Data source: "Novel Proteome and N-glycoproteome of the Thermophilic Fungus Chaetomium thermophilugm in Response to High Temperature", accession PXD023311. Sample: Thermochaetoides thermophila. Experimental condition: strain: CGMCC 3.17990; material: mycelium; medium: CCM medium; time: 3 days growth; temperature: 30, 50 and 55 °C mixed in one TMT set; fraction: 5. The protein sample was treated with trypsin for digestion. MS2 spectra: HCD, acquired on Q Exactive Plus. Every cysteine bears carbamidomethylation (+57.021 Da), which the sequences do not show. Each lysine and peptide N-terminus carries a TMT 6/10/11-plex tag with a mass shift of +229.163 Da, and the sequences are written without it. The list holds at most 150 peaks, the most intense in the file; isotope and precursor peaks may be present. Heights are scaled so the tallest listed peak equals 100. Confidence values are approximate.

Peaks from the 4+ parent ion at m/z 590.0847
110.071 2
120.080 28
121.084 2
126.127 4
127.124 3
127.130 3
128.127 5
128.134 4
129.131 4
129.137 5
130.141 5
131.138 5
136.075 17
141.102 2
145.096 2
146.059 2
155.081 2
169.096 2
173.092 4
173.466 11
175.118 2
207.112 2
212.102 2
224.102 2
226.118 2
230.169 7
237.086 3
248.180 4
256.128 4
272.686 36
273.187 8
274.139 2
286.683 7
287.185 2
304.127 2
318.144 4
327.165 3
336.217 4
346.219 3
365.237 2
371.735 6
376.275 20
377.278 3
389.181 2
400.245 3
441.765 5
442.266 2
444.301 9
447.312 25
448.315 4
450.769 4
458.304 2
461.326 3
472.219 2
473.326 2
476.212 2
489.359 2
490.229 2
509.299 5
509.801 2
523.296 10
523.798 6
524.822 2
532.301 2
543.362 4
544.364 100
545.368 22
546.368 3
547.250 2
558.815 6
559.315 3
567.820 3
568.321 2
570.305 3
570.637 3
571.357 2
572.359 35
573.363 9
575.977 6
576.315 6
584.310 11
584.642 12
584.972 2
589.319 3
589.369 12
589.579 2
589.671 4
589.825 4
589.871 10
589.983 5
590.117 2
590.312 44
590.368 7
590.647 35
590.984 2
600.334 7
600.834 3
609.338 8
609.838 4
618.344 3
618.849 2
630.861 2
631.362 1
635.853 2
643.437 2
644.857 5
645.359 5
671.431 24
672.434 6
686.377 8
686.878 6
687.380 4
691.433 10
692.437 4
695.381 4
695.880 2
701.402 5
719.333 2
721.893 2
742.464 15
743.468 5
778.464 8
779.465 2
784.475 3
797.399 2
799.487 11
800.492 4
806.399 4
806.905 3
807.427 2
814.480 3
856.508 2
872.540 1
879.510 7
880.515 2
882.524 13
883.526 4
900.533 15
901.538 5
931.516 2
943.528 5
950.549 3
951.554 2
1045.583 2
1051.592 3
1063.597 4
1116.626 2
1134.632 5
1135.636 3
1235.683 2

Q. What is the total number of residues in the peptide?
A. 19 residues long.

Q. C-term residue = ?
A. Lysine, written K.

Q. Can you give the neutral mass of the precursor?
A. In daltons, 2356.310, from (m/z − 1.00728) × 4.

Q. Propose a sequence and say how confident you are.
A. TLQVAGTYATATATSFPAK
Chance of being right: 99%

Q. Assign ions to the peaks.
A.
  376.28 y1
  447.31 y2
  544.36 y3
  272.69 y3++
  691.43 y4
  346.22 y4++
  778.46 y5
  879.51 y6
  950.55 y7
  1051.59 y8
  444.30 b2
  572.36 b3
  671.43 b4
  742.46 b5
  799.49 b6
  900.53 b7
  1063.60 b8
  1134.63 b9
  1235.68 b10
  882.52 b7-H2O
  1045.58 b8-H2O
  1116.63 b9-H2O
  643.44 a4
  872.54 a7
  141.10 internal-PA-CO
  145.10 internal-AT-CO
  155.08 internal-AT-H2O
  169.10 internal-PA
  173.09 internal-AT
  256.13 internal-TAT-H2O
  274.14 internal-TAT
  120.08 immonium F
  136.08 immonium Y
  230.17 intact tag
  126.13 reporter ion
  127.12 reporter ion
  127.13 reporter ion
  128.13 reporter ion
  128.13 reporter ion
  129.13 reporter ion
  129.14 reporter ion
  130.14 reporter ion
  131.14 reporter ion
  121.08 immonium F 13C
  273.19 y3++ 13C
  377.28 y1 13C
  448.32 y2 13C
  545.37 y3 13C
  546.37 y3 13C2
  573.36 b3 13C
  672.43 b4 13C
  692.44 y4 13C
  743.47 b5 13C
  779.47 y5 13C
  800.49 b6 13C
  880.52 y6 13C
  883.53 b7-H2O 13C
  901.54 b7 13C
  951.55 y7 13C
  1135.64 b9 13C